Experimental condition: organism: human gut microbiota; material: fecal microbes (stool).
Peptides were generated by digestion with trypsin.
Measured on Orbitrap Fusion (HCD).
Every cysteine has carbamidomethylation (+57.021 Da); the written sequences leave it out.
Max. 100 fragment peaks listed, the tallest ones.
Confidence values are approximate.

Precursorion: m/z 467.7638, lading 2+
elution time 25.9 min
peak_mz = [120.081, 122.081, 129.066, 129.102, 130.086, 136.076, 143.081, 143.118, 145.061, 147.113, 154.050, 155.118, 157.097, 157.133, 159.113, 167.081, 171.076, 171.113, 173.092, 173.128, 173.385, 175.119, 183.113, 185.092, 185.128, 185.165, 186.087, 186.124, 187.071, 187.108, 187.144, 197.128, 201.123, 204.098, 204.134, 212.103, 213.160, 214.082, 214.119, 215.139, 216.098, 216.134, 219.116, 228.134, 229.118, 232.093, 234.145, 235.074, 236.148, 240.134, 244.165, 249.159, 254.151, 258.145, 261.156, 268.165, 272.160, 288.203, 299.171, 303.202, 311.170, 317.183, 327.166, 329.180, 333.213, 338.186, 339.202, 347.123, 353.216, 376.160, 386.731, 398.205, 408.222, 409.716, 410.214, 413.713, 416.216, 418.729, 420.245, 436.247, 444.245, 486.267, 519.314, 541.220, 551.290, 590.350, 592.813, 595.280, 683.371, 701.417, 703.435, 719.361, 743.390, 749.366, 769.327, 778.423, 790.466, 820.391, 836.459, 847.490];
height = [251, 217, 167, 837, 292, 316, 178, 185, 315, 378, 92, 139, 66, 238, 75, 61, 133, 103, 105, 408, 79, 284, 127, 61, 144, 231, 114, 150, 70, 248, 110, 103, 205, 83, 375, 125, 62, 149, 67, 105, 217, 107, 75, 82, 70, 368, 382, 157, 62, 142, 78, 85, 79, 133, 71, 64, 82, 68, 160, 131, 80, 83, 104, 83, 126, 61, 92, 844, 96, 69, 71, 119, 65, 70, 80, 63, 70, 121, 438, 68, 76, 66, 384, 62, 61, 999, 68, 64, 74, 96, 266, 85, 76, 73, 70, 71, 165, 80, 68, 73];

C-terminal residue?
Lysine (K)

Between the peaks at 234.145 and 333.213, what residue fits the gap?
A gap of 99.068 fits valine (V), residue mass 99.068.

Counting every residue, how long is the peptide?
Length: 10 residues.

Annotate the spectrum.
147.113 is y1 +K, 234.145 is y2 +S, 333.213 is y3 +V, 420.245 is y4 +S, 519.314 is y5 +V, 590.350 is y6 +A, 703.435 is y7 +L, 790.466 is y8 +S, 847.490 is y9 +G, 145.061 is b2 +SG, 232.093 is b3 +S, 416.216 is b5 +LA, 129.102 is y1-H2O, 130.086 is y1-NH3, 216.134 is y2-H2O, 386.731 is y8-H2O^2+, 214.082 is b3-H2O, 327.166 is b4-H2O, 398.205 is b5-H2O, 683.371 is b8-H2O, 204.098 is a3, 240.134 is internal GSL-H2O, 254.151 is internal SLA-H2O, 258.145 is internal GSL, 272.160 is internal SLA, 329.180 is internal GSLA

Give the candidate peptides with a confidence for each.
{"SGSLAVSVSK": "99%"}